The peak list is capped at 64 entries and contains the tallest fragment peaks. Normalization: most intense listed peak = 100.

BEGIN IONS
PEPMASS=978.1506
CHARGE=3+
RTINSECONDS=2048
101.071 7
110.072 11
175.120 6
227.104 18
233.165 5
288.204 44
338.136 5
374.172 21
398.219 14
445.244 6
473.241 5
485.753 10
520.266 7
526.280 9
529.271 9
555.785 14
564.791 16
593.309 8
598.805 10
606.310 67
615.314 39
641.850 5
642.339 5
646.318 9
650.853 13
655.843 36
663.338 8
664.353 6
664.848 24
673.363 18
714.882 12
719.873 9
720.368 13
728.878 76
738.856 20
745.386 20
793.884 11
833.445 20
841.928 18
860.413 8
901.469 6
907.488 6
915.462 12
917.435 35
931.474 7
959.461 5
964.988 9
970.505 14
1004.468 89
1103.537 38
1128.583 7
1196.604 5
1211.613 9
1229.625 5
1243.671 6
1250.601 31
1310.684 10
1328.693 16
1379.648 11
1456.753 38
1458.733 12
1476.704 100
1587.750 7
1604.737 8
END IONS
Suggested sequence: IFHQHGIHSATVQPEFVSGDVNEDIR
Assignment confidence: very strong, 99%
Formula: C129H194N38O41
Matched intensity: 87%
Bonds covered: 20 of 25
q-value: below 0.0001
Protein match: Vacuolar zinc transporter ZRC1 (ZRC1, P20107)
Position in protein: 358-383
Neutral mass: 2931.430 Da
Order not fixed by the main ion series: I1-H3, G6-I7, N22-D24
Identified fragments:
ion	m/z
imm Q	101.071
imm H	110.072
y1	175.120
PE internal	227.104
a2	233.165
y2	288.204
PEF internal	374.172
b3	398.219
PEFV internal	473.241
b8^2	485.753
b9-H2O^2	520.266
b4	526.280
b9^2	529.271
b10-H2O^2	555.785
b10^2	564.791
b11-H2O^2	606.310
b11^2	615.314
y5	646.318
b12-H2O^2	655.843
b5	663.338
b12^2	664.848
b13-H2O^2	719.873
b13-H2O^2 13C	720.368
b13^2	728.878
y13^2	738.856
y6	745.386
y14-H2O^2	793.884
b7	833.445
b15^2	841.928
y7	860.413
b16^2	915.462
y8	917.435
b17^2	964.988
b8	970.505
y9	1004.468
y10	1103.537
b10	1128.583
b11-H2O	1211.613
b11	1229.625
y11	1250.601
b12-H2O	1310.684
b12	1328.693
y12	1379.648
b13	1456.753
y13	1476.704

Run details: The sample comes from Saccharomyces cerevisiae. Sample conditions: material: mitochondria; method: Orbitrap Exploris 480, DDA positive mode. Cleavage enzyme: trypsin.